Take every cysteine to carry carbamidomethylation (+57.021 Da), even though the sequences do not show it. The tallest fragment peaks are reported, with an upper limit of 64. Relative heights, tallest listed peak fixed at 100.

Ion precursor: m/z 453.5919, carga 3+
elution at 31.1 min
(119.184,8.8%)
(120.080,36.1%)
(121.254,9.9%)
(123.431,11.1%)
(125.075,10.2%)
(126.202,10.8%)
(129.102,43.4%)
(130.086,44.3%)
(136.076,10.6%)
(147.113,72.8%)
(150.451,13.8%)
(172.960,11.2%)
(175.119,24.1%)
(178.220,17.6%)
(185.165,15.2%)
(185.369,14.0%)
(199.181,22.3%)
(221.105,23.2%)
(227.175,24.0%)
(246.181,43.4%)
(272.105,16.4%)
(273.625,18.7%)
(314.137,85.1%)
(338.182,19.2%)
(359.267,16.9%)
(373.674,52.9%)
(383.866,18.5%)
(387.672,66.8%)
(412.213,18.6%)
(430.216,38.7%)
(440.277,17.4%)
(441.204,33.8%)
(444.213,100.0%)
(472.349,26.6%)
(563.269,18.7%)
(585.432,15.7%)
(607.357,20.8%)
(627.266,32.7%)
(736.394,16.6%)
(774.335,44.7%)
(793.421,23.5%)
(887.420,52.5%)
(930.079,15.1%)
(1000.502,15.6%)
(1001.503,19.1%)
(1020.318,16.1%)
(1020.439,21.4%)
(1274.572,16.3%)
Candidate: M(+15.99)RHADFLILVK
Assignment confidence: firm
Mods: oxidation on M1 | Formula: C62H103N17O15S | Precursor error: -0.1 ppm | Matched intensity: 63% | Bonds covered: 7 of 10 | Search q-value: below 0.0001 | Source protein: TPR repeat-containing protein (Fjoh_0488, A5FMN9) | Protein positions: 273-283 | Organism: Flavobacterium johnsoniae | Measured neutral mass: 1357.754 Da | Order not shown by the fragments: M1-H3, A4-D5
Fragment ions: b7²⁺ = 444.213 | b5²⁺ = 314.137 | y1 = 147.113 | b6²⁺ = 387.672 | b7 = 887.420 | b6 = 774.335 | y1-NH3 = 130.086 | y2 = 246.181 | y1-H2O = 129.102 | imm F = 120.080 | b3 = 441.204 | b5 = 627.266 | y4 = 472.349 | internal LI = 227.175 | b3²⁺ = 221.105 | internal LI-CO = 199.181 | b8 isotope = 1001.503 | b5-CH4SO = 563.269 | y3 = 359.267 | y5 = 585.432 | b8 = 1000.502

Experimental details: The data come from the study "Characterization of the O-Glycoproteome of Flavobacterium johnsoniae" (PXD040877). This sample is of Flavobacterium johnsoniae UW101 origin. For digestion, trypsin was used. Note that the instrument was Orbitrap Fusion Lumos.